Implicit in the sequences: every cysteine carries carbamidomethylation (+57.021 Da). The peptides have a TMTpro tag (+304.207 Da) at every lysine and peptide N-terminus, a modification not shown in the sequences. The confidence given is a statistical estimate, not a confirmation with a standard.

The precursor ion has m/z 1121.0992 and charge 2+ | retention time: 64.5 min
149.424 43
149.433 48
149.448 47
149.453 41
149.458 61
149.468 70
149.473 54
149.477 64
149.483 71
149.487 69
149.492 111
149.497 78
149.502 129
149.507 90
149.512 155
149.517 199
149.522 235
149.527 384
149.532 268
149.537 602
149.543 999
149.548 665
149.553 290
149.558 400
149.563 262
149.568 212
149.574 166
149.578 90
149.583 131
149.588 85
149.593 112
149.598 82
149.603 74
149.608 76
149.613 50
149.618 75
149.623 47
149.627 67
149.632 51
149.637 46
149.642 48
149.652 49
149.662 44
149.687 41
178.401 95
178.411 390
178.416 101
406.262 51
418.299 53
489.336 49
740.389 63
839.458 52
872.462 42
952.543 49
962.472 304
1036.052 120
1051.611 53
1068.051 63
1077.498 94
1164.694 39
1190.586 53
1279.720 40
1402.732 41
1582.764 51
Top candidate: TYGNVLVLDGVIQCTER - 0.90
Formula: C91[13C]7H162N24[15N]2O31S
Calculated monoisotopic mass: 2240.1796 Da
Precursor error: +1.9 ppm
Source protein: Spermidine synthase (SRM, P19623)
Residues: 58-74
Neutral mass: 2240.184 Da
Fragment annotation:
ion	m/z
b1	406.262
b4	740.389
b5	839.458
b6	952.543
y8	962.472
b7	1051.611
y9	1077.498
b8	1164.694
y10	1190.586
b9	1279.720
y12	1402.732

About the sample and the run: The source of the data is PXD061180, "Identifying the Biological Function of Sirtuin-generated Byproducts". The material is from Homo sapiens. Experimental condition: strain: HCT116; material: cell lysate; extract: soluble fraction after 48-58 °C heat gradient; multiplexed treatments: water control, O-acetyl-ADP-ribose, ADP-ribose, nicotinamide, NAD, AMP (1 mM each). Enzyme: trypsin. MS2 spectra: HCD, acquired on Orbitrap Fusion Lumos.